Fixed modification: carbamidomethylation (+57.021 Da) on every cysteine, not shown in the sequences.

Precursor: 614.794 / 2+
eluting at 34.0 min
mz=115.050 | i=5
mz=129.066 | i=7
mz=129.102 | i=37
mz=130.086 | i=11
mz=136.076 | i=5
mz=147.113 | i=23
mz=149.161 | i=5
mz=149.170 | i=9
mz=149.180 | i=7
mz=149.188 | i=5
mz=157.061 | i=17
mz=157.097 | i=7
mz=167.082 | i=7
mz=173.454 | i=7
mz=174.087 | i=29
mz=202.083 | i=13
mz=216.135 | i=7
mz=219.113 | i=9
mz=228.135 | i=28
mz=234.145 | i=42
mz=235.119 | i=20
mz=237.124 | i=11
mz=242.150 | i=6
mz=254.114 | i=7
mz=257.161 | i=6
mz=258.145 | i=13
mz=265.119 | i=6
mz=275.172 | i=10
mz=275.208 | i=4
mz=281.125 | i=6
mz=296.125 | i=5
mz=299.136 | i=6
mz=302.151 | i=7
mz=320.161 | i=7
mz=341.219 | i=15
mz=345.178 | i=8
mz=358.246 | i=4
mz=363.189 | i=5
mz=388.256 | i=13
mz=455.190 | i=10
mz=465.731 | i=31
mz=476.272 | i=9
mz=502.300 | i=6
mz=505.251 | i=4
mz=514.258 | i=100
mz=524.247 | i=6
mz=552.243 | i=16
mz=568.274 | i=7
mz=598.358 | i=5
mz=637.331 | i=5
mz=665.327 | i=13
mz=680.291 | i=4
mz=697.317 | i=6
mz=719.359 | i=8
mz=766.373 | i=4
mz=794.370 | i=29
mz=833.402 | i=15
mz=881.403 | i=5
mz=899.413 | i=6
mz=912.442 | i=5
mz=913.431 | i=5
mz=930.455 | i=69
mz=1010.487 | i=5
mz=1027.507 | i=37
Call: NSPPNNELESK (high, 99%)
Modifications: none
Chemical formula: C50H81N15O21
Explained intensity: 62%
Bonds covered: 8 of 10
From protein: Uncharacterized protein (HMPREF0397_1964, D5RFH9)
Residues whose order the peaks leave open: N1-S2, N6-E7
Annotated peaks:
  147.113 y1+
  234.145 y2+
  363.189 y3+
  476.272 y4+
  719.359 y6+
  833.402 y7+
  930.455 y8+
  465.731 y8++
  1027.507 y9+
  514.258 y9++
  202.083 b2+
  299.136 b3+
  129.102 y1-H2O+
  130.086 y1-NH3+
  216.135 y2-H2O+
  345.178 y3-H2O+
  912.442 y8-H2O+
  913.431 y8-NH3+
  1010.487 y9-NH3+
  505.251 y9-H2O++
  281.125 b3-H2O+
  174.087 a2+
  455.190 int. PNNE
  552.243 int. PPNNE
  568.274 int. PNNEL
  665.327 int. PPNNEL
  697.317 int. PNNELE

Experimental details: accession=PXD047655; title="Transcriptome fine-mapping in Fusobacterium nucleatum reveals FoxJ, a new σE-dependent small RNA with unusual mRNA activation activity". The sample comes from Fusobacterium nucleatum subsp. nucleatum ATCC 23726. Conditions of this sample: strain: ATCC 23726; material: cells; genome: NZ_CP028109.1. Digested with trypsin. Acquisition details: instrument Orbitrap Fusion, fragmentation HCD.